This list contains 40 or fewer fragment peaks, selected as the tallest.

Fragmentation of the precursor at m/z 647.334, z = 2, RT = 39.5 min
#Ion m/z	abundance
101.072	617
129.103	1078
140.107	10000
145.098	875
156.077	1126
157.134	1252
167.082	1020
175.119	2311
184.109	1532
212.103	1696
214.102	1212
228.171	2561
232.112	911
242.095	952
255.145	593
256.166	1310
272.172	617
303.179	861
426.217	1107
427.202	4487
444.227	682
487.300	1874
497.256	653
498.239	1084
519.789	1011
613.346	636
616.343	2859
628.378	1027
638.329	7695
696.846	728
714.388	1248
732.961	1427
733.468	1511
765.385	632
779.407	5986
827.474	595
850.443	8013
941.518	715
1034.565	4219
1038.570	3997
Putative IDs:
* QMK[+56.0262]AYEK[+56.0262]QR (90%)
Formula: C56H92N16O17S
Monoisotopic mass: 1292.6547 Da
Organism: Homo sapiens
Order not shown by the fragments: Q1-M2
Explained peaks:
101.072: a1
175.119: y1
228.171: int. K[+56.0262]A-CO
232.112: a2
242.095: b2-H2O
256.166: int. K[+56.0262]A
303.179: y2
426.217: b3-H2O
427.202: b3-NH3
444.227: b3
487.300: y3
497.256: b4-H2O
498.239: b4-NH3
616.343: y4
638.329: precursor-H2O(2+)
779.407: y5
850.443: y6
1034.565: y7

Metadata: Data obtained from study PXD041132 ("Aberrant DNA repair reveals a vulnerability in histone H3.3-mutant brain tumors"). Taxonomy: Homo sapiens. Sample conditions: strain: U2OS; material: cells (histone gel bands from total extract). Digestion enzyme: trypsin. Fragmentation by HCD; spectra measured on Q Exactive HF.